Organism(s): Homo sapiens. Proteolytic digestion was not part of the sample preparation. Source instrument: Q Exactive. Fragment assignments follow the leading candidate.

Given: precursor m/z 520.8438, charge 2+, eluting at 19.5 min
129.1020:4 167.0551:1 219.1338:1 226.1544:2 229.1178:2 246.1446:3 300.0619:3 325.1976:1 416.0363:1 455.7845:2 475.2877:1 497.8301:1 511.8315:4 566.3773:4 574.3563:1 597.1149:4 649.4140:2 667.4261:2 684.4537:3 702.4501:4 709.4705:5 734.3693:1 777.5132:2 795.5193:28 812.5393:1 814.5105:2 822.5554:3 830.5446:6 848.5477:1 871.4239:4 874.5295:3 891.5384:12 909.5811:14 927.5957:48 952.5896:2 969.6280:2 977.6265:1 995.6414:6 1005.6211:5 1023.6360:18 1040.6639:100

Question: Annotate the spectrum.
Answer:
y(2)	219.13
y(4)	475.29
y(5)	574.36
y(6)	702.45
y(7)	830.54
y(8)	927.60
b(7)	822.56
b(8)	909.58
y(7)-H2O	812.54
y(8)-NH3(2+)	455.78
int PKKVQK	709.47

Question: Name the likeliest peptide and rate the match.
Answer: IPKKVQKSL
Conf.: 99%
Probable second peptide in the scan: APRIKTKNL/2 at m/z 520.83, with y(2) 246.14, b(3) 325.20, b(5) 566.38, b(6) 667.43, b(7) 795.52